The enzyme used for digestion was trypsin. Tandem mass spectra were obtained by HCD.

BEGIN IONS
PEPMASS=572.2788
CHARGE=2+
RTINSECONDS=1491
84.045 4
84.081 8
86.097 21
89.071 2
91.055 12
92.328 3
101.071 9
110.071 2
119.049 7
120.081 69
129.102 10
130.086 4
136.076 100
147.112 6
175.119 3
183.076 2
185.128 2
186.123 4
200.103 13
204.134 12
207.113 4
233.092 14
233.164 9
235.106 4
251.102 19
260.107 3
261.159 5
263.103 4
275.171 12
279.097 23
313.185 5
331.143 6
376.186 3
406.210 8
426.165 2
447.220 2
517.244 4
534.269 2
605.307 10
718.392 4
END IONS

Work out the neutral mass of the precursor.
1142.543 Da = 2 × (m/z − 1.00728).

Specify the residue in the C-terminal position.
It is lysine (K).

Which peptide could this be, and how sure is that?
YDFLAQMAGK (prob. 0.99)

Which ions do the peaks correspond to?
84.045 -> Q-NH3 immonium | 84.081 -> K-NH3 immonium | 86.097 -> L/I immonium | 101.071 -> Q immonium | 120.081 -> F immonium | 129.102 -> y1-H2O+ | 130.086 -> y1-NH3+ | 136.076 -> Y immonium | 147.112 -> y1+ | 185.128 -> int LA | 186.123 -> y2-H2O+ | 200.103 -> int AQ | 204.134 -> y2+ | 233.164 -> int FL-CO | 235.106 -> int DF-CO | 251.102 -> a2+ | 260.107 -> int QM | 261.159 -> int FL | 263.103 -> int DF | 275.171 -> y3+ | 279.097 -> b2+ | 313.185 -> int LAQ | 331.143 -> int AQM | 376.186 -> int DFL | 406.210 -> y4+ | 426.165 -> b3+ | 447.220 -> int DFLA | 517.244 -> y5-NH3+ | 534.269 -> y5+ | 605.307 -> y6+ | 718.392 -> y7+

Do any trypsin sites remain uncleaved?
Missed cleavages: none.

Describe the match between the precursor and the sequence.
The mass error is 0.0 ppm, as the calculated m/z is 572.2788.

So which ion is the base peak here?
m/z 136.076 represents Y immonium, namely the immonium ion of tyrosine.

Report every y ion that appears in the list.
y1, y2, y3, y4, y5, y6 and y7.